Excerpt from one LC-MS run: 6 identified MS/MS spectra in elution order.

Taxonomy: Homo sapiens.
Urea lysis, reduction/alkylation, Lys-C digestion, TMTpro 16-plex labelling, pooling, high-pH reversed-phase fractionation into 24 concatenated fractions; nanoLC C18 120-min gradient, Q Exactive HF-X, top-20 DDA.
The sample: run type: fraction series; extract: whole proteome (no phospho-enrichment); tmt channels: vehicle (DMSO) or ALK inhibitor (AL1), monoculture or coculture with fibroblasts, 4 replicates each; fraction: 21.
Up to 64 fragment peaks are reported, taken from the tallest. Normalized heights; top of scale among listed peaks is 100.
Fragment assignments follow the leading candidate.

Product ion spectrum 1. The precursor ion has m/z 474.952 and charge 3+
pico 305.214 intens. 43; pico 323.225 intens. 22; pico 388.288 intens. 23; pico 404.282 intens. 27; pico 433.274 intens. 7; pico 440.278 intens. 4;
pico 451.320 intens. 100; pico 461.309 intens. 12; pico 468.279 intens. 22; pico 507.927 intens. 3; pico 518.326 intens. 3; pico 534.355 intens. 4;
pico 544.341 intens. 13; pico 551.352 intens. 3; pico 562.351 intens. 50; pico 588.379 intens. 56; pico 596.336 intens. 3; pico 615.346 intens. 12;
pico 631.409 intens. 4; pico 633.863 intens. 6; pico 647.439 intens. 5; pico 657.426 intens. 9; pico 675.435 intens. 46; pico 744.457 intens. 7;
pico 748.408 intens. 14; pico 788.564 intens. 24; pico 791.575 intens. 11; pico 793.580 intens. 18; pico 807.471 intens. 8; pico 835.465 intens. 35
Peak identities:
451.32	y1
588.38	y2
748.41	y3
404.28	b1
461.31	b2
562.35	b3
675.44	b4
835.47	b5
544.34	b3-H2O
657.43	b4-H2O
534.36	a3
647.44	a4
807.47	a5
305.21	tag ion
Best hit: [+304.2071]-VGTLC[+57.0215]HK[+304.2071]
Estimated confidence: 99%
Calculated mass: 1421.8310 Da

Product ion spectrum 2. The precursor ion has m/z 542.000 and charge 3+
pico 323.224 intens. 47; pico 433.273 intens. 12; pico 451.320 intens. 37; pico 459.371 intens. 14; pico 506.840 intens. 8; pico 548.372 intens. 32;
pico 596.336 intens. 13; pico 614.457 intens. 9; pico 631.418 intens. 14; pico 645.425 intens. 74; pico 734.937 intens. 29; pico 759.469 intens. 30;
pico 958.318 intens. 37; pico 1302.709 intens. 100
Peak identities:
451.32	y1
548.37	y2
645.43	y3
759.47	y4
433.27	b1
596.34	b2
Best hit: [+304.2071]-QYLRNPPK[+304.2071]
Estimated confidence: 99%
Calculated mass: 1622.9754 Da

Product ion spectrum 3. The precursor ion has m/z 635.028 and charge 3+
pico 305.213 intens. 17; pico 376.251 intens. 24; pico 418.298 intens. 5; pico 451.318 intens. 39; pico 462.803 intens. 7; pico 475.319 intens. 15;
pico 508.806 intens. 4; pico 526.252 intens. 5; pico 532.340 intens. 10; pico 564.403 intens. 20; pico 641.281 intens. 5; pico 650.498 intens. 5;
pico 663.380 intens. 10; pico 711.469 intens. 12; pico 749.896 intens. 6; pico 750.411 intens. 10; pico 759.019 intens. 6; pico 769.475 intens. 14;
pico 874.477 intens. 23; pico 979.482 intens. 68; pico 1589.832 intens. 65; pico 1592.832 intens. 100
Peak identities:
451.32	y1
564.40	y2
711.47	y3
462.80	y5++
376.25	b1
475.32	b2
532.34	b3
663.38	b4
750.41	b5
979.48	b7
305.21	tag ion
Best hit: [+304.2071]-AVGMSNDGRFLK[+304.2071]
Estimated confidence: 99%
Calculated mass: 1902.0642 Da

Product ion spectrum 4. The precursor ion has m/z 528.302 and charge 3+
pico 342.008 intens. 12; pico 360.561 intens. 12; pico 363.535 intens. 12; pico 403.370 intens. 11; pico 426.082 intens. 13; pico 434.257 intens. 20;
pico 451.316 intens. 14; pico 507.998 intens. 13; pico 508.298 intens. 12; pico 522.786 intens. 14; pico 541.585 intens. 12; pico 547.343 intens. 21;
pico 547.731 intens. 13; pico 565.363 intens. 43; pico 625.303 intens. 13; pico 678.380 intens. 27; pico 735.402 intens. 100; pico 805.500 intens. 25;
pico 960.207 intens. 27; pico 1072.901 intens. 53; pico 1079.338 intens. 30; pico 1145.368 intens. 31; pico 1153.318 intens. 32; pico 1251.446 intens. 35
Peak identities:
451.32	y1
565.36	y2
434.26	b1
547.34	b2
678.38	b3
735.40	b4
Best hit: [+304.2071]-ELMGPWNK[+304.2071]
Estimated confidence: 99%
Calculated mass: 1581.8834 Da

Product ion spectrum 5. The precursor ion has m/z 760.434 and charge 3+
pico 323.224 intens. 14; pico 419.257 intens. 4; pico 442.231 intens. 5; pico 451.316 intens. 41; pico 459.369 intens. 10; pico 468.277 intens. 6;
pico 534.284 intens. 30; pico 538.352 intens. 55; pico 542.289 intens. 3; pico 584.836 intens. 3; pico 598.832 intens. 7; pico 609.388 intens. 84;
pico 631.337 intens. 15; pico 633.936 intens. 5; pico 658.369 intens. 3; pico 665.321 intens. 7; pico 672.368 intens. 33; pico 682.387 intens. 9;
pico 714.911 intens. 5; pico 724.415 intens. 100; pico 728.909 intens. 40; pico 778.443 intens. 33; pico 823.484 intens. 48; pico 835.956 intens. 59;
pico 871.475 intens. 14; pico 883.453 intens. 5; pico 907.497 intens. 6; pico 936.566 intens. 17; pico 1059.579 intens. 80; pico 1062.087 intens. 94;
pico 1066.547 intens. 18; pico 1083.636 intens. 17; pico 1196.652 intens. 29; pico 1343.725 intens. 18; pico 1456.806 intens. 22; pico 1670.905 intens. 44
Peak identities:
451.32	y1
538.35	y2
609.39	y3
724.42	y4
823.48	y5
936.57	y6
1083.64	y7
468.28	b1
883.45	b5
442.23	b5++
542.29	b7++
1196.65	b8
598.83	b8++
1343.73	b9
672.37	b9++
1456.81	b10
728.91	b10++
778.44	b11++
1670.91	b12
835.96	b12++
871.48	b13++
1066.55	b7-NH3
Best hit: [+304.2071]-YSGRDSLIFLVDASK[+304.2071]
Estimated confidence: 99%
Calculated mass: 2278.2818 Da

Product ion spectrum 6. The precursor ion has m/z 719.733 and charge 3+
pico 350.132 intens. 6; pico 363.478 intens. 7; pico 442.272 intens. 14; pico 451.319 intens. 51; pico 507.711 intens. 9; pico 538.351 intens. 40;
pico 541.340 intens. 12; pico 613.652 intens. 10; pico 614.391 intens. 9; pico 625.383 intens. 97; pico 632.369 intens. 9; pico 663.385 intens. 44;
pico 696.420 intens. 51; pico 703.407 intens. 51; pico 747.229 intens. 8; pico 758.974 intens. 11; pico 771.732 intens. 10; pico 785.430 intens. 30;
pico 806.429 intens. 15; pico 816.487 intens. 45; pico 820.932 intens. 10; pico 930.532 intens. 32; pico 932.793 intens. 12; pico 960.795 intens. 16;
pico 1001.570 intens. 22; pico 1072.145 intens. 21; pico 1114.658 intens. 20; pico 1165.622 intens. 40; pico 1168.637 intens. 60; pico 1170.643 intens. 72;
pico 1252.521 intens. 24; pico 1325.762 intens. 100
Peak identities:
451.32	y1
538.35	y2
625.38	y3
696.42	y4
632.37	b3
703.41	b4
816.49	b5
930.53	b6
1001.57	b7
1114.66	b8
Best hit: [+304.2071]-AQQALNALESMASSK[+304.2071]
Estimated confidence: 99%
Calculated mass: 2156.1756 Da